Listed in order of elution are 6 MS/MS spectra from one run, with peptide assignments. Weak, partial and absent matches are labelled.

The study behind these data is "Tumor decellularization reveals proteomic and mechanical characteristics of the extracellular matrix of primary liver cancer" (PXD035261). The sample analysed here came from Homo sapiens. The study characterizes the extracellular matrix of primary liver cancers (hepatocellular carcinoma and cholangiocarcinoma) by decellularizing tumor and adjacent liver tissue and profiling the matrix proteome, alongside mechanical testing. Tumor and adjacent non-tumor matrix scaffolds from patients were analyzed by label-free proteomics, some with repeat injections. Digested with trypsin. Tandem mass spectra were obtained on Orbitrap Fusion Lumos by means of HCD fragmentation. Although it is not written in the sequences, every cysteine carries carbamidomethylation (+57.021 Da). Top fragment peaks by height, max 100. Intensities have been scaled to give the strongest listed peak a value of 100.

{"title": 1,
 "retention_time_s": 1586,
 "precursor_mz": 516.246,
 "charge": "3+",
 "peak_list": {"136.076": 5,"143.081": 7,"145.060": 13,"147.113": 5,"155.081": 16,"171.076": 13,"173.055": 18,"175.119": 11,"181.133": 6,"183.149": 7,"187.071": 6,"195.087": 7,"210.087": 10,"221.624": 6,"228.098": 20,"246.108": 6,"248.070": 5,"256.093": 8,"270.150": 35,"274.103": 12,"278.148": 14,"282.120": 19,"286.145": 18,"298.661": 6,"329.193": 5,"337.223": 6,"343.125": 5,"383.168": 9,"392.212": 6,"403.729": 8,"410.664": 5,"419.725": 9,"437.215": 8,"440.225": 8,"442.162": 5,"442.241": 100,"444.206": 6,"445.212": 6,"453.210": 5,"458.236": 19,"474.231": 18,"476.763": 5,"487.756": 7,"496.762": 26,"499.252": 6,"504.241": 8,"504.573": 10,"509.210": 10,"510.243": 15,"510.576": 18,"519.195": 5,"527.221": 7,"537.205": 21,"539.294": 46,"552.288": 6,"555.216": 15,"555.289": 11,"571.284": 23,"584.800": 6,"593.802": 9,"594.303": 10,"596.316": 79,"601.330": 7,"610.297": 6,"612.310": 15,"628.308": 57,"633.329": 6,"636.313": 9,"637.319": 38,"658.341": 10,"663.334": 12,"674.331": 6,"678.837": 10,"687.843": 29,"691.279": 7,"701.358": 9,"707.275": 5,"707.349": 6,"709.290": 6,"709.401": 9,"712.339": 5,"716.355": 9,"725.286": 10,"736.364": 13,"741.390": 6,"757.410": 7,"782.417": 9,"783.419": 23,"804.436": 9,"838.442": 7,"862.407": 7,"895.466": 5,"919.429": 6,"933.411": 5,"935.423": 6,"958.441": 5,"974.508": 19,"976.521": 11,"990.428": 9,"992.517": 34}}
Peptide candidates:
  DGTSGHPGPIGP(+15.99)P(+15.99)GP(+15.99)R (confidence 0.35)
  DGTSGHP(+15.99)GP(+15.99)IGPP(+15.99)GPR (confidence 0.35)
Ion assignments for the leading candidate: 136.076 (y2-NH3²⁺); 145.060 (a2); 173.055 (b2); 175.119 (y1); 246.108 (a3); 256.093 (b3-H2O); 274.103 (b3); 282.120 (internal SGH); 286.145 (y5²⁺); 343.125 (b4-H2O); 383.168 (internal TSGH); 419.725 (y8²⁺); 440.225 (y4-H2O); 458.236 (y4); 496.762 (y10²⁺); 510.243 (precursor-H2O³⁺); 510.576 (precursor-NH3³⁺); 527.221 (a6); 537.205 (b6-H2O); 555.216 (b6); 571.284 (y5); 593.802 (y12²⁺); 594.303 (y12²⁺ iso1); 628.308 (y6); 637.319 (y13²⁺); 678.837 (y14-H2O²⁺); 687.843 (y14²⁺); 691.279 (b8-H2O); 707.349 (y15-H2O²⁺); 709.290 (b8); 716.355 (y15²⁺); 741.390 (y7); 838.442 (y8); 895.466 (y9); 919.429 (b10); 958.441 (b11-H2O); 992.517 (y10)

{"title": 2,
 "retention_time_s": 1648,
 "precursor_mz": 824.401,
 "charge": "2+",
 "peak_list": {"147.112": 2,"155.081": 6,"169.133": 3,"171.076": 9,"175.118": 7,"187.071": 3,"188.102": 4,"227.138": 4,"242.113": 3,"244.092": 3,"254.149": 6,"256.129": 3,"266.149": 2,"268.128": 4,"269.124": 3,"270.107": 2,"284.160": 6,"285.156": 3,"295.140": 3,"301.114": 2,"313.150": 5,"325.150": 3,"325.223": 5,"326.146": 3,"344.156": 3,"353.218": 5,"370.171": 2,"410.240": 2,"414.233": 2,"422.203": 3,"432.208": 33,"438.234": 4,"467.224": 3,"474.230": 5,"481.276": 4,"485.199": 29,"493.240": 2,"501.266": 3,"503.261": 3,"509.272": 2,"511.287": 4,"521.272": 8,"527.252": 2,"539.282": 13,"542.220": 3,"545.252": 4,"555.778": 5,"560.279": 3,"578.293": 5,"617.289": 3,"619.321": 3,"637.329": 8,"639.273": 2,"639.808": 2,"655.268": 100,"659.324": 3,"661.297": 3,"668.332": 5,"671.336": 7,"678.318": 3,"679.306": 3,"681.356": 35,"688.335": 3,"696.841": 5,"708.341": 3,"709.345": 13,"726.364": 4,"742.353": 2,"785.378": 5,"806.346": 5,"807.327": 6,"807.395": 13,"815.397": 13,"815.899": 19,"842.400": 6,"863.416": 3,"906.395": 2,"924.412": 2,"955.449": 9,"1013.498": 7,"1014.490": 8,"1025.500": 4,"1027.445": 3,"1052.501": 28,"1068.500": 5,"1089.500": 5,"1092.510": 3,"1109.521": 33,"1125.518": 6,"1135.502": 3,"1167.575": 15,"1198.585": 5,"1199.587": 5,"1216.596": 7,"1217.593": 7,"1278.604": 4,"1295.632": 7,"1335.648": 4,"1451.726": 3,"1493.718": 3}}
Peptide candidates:
  GPTGP(+15.99)IGPP(+15.99)GPAGQP(+15.99)GDK (confidence 0.75)
Ion assignments: 147.112 (y1); 155.081 (b2); 256.129 (b3); 268.128 (internal GPP(+15.99)); 284.160 (internal GP(+15.99)I); 285.156 (a4); 295.140 (b4-H2O); 313.150 (b4); 325.150 (internal GPP(+15.99)G); 370.171 (internal AGQP(+15.99)); 432.208 (y4); 467.224 (internal PAGQP(+15.99)); 493.240 (internal PP(+15.99)GPAG); 511.287 (a6); 521.272 (b6-H2O); 539.282 (b6); 578.293 (b7-H2O); 617.289 (y6); 659.324 (y14-H2O²⁺); 668.332 (y14²⁺); 696.841 (y15²⁺); 785.378 (y8); 815.397 (precursor-H2O²⁺); 815.899 (precursor-H2O²⁺ iso1); 842.400 (y9); 955.449 (y10); 1013.498 (b12-H2O); 1052.501 (y11); 1109.521 (y12); 1198.585 (b14-H2O); 1199.587 (b14-H2O iso1); 1216.596 (b14); 1217.593 (b14 iso1); 1335.648 (y14); 1493.718 (y16)

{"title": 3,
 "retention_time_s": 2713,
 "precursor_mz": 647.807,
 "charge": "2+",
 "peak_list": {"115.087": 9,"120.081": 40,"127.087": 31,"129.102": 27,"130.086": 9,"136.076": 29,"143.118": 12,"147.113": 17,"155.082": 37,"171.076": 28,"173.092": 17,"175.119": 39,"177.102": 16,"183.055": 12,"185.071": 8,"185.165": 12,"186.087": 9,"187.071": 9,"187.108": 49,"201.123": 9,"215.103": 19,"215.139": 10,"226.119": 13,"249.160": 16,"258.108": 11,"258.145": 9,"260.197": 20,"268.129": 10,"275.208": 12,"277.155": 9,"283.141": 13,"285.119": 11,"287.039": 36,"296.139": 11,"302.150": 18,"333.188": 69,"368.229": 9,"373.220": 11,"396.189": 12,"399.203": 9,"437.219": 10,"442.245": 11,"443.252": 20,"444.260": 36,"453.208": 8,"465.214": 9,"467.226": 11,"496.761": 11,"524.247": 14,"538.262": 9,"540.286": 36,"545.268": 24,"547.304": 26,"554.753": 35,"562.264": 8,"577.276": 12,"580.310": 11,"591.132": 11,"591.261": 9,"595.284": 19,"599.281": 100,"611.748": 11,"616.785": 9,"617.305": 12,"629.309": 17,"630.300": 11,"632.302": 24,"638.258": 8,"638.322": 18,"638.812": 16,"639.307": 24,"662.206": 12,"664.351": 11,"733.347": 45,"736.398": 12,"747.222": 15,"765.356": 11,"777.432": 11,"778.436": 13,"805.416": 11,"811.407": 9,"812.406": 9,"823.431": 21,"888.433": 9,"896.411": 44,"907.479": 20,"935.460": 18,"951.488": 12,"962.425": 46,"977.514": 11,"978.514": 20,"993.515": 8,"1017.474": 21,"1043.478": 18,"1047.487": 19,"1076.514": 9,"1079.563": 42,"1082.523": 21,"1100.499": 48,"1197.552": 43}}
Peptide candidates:
  PPGFYTSPDGTR (confidence 0.99)
Calculated mass: 1293.5990 Da; Share of listed intensity explained: 33%; Cleavages seen: 9 of 11; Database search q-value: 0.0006; Protein's organism: Homo sapiens
Ion assignments: 120.081 (Imm-F); 136.076 (Imm-Y); 175.119 (y1); 177.102 (b2-H2O); 302.150 (internal PGF); 333.188 (y3); 399.203 (b4); 465.214 (internal PGFY); 545.268 (y5); 562.264 (b5); 599.281 (y11²⁺); 632.302 (y6); 733.347 (y7); 896.411 (y8); 962.425 (b9); 1043.478 (y9); 1100.499 (y10); 1197.552 (y11)

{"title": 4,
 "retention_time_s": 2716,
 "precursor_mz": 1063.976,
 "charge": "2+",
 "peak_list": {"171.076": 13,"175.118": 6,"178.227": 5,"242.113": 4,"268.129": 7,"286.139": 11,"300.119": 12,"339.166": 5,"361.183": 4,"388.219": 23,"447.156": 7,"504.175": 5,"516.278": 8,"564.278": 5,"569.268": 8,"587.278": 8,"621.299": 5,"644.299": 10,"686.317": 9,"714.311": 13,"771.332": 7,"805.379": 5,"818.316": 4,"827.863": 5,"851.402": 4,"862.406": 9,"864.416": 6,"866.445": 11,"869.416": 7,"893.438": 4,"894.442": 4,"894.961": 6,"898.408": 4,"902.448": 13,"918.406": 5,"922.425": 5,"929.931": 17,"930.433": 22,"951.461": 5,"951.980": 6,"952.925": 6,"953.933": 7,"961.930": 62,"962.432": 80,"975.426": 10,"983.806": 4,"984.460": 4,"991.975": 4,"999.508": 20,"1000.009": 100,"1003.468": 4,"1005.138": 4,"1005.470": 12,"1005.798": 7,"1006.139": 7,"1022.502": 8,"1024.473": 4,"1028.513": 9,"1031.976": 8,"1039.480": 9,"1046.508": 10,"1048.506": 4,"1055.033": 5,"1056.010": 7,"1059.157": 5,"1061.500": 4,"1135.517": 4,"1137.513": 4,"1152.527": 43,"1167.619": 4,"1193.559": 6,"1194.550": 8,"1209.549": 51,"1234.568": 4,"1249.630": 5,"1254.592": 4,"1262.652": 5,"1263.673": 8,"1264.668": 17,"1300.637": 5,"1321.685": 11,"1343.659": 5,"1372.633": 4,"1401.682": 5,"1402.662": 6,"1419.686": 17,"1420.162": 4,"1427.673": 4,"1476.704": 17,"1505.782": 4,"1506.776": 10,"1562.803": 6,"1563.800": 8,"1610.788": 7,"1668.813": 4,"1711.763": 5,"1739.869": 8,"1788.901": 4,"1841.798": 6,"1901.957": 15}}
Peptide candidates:
  GFP(+15.99)GEM(+15.99)GPIGP(+15.99)P(+15.99)GPQGP(+15.99)P(+15.99)GER (confidence 0.70)
Ion assignments: 175.118 (y1); 268.129 (internal P(+15.99)GP); 300.119 (internal P(+15.99)GE); 361.183 (y3); 447.156 (internal P(+15.99)GEM(+15.99)); 504.175 (internal P(+15.99)GEM(+15.99)G); 569.268 (y5-H2O); 587.278 (y5); 644.299 (y6); 851.402 (y8-H2O); 869.416 (y8); 918.406 (b9); 929.931 (y19-CH4SO²⁺); 930.433 (y19-CH4SO²⁺ iso1); 952.925 (y19-H2O²⁺); 961.930 (y19²⁺); 962.432 (y19²⁺ iso1); 975.426 (b10); 1024.473 (b11-CH4SO); 1031.976 (precursor-CH4SO²⁺); 1039.480 (y10); 1137.513 (b12-CH4SO); 1152.527 (y11); 1194.550 (b13-CH4SO); 1209.549 (y12); 1401.682 (y14-H2O); 1402.662 (y14-NH3); 1419.686 (y14); 1476.704 (y15)

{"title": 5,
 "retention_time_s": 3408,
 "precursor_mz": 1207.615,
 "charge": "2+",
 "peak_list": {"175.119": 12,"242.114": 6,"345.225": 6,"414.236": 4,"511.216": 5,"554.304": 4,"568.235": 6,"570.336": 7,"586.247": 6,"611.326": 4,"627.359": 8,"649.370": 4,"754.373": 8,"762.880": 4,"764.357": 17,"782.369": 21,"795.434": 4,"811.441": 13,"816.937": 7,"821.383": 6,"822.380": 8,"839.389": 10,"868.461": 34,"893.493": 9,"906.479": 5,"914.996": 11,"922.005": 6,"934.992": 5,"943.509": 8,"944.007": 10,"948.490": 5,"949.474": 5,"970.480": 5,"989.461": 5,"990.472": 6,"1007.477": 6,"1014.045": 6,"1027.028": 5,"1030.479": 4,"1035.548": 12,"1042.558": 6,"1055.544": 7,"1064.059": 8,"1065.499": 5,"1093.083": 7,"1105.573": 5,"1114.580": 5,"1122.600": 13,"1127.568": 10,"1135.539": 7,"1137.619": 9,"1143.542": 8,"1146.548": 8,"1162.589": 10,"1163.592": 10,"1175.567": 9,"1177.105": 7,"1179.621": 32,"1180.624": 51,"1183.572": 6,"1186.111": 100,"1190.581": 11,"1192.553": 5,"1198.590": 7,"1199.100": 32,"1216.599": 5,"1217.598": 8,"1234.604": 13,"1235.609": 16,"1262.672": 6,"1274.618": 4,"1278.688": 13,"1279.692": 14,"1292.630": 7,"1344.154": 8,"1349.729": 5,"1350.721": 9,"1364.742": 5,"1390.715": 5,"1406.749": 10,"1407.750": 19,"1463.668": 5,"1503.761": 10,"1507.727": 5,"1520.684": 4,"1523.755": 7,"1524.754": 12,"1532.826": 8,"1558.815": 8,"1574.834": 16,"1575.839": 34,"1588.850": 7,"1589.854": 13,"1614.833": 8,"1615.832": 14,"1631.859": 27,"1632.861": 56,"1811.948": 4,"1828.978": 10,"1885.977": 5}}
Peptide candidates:
  GETGPSGPVGPAGAVGPRGPSGPQ(+0.98)GIR as its M+1 isotope (confidence 0.90)
Calculated mass: 2412.2146 Da; Share of listed intensity explained: 52%; Cleavages seen: 11 of 26; Protein's organism: Homo sapiens
Ion assignments: 175.119 (y1); 242.114 (internal GPS); 345.225 (y3); 511.216 (b6-H2O); 568.235 (b7-H2O); 586.247 (b7); 754.373 (a9); 764.357 (b9-H2O); 782.369 (b9); 821.383 (b10-H2O); 822.380 (b10-H2O iso1); 839.389 (b10); 970.480 (b23²⁺); 989.461 (b12-H2O); 990.472 (b12-H2O iso1); 1007.477 (b12); 1105.573 (y11-NH3); 1122.600 (y11); 1135.539 (b14); 1162.589 (y12-NH3); 1163.592 (y12-NH3 iso1); 1179.621 (y12); 1180.624 (y12 iso1); 1198.590 (precursor-NH3²⁺); 1199.100 (precursor-NH3²⁺ iso1); 1216.599 (b15-H2O); 1217.598 (b15-H2O iso1); 1234.604 (b15); 1235.609 (b15 iso1); 1278.688 (y13); 1279.692 (y13 iso1); 1349.729 (y14); 1350.721 (y14 iso1); 1406.749 (y15); 1407.750 (y15 iso1); 1574.834 (y17); 1575.839 (y17 iso1); 1614.833 (y18-NH3); 1615.832 (y18-NH3 iso1); 1631.859 (y18); 1632.861 (y18 iso1)

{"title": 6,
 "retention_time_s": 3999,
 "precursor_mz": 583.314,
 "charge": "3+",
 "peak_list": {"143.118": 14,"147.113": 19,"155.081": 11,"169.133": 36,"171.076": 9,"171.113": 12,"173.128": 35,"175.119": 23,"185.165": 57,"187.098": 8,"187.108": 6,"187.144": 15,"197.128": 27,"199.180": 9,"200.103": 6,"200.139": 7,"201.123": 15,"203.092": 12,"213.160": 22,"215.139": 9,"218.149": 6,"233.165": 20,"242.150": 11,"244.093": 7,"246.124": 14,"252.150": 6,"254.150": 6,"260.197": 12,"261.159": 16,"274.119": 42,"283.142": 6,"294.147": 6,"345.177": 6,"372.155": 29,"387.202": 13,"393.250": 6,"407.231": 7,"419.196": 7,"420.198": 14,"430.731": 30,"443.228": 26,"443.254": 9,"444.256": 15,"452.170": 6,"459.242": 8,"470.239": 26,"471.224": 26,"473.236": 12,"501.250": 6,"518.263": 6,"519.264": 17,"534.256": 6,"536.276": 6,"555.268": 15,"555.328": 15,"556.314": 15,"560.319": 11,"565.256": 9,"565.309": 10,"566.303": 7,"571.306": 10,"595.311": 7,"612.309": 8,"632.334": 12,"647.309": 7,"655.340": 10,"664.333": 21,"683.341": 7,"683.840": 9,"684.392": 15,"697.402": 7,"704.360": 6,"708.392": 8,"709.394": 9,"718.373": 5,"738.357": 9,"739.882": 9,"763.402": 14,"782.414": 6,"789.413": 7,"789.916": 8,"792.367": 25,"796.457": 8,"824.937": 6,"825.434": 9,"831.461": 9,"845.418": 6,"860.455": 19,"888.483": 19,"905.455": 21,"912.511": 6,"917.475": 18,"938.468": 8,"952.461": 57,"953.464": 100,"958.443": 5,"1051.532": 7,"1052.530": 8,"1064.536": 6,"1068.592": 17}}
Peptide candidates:
  IAKEEIFGPVQQ(+0.98)IM(+15.99)K (confidence 0.95)
Calculated mass: 1746.9226 Da; Share of listed intensity explained: 17%; Cleavages seen: 11 of 14; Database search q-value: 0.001; Protein's organism: Homo sapiens
Ion assignments: 147.113 (y1); 294.147 (y2); 407.231 (y3); 430.731 (y7²⁺); 459.242 (y8²⁺); 518.263 (y4-H2O); 536.276 (y4); 571.306 (b5); 647.309 (y5-NH3); 664.333 (y5); 684.392 (b6); 763.402 (y6); 782.414 (y13²⁺); 796.457 (y7-CH4SO); 831.461 (b7); 860.455 (y7); 888.483 (b8); 917.475 (y8); 1064.536 (y9)